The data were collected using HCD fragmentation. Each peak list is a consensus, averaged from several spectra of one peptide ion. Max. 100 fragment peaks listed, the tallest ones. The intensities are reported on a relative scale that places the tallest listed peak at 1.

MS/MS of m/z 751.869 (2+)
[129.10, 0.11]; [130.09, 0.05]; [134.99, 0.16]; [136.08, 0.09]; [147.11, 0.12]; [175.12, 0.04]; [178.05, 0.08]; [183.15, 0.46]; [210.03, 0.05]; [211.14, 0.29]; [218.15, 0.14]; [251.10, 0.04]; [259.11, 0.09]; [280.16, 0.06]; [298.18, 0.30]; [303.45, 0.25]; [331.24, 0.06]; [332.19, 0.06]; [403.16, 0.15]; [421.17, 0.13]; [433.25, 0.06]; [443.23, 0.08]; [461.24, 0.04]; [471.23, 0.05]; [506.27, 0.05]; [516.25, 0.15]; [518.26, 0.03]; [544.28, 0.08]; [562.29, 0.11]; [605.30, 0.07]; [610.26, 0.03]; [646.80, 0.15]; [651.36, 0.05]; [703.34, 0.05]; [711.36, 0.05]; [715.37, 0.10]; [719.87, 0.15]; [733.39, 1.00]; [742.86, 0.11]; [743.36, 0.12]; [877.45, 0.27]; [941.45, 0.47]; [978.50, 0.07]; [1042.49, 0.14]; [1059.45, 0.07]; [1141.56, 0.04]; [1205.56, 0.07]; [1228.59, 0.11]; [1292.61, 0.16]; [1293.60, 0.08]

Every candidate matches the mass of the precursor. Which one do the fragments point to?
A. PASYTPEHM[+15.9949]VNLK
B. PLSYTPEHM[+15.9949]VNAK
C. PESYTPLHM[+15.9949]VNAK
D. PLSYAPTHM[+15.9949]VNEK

Best fit: B
Matched b and y ion counts: 2 for A, 14 for B, 5 for C and 9 for D.

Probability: 99%
Assignments:
y1 147.11
y2 218.15
y3 332.19
y8 941.45
y8 2+ 471.23
y9 1042.49
y10 1205.56
y11 1292.61
y11 2+ 646.80
y12 2+ 703.34
b2 211.14
b3 298.18
b4 461.24
b5 562.29
y1-H2O 129.10
y1-NH3 130.09
y6-CH4SO 651.36
y8-CH4SO 877.45
y9-CH4SO 978.50
y10-CH4SO 1141.56
y11-CH4SO 1228.59
b3-H2O 280.16
b4-H2O 443.23
b5-H2O 544.28
a2 183.15
a4 433.25
p-CH4SO 2+ 719.87
p-H2O 2+ 742.86
p-NH3 2+ 743.36
SY internal 251.10
PEHM[+15.9949]V internal 610.26
immonium Y 136.08
y11 iso1 1293.60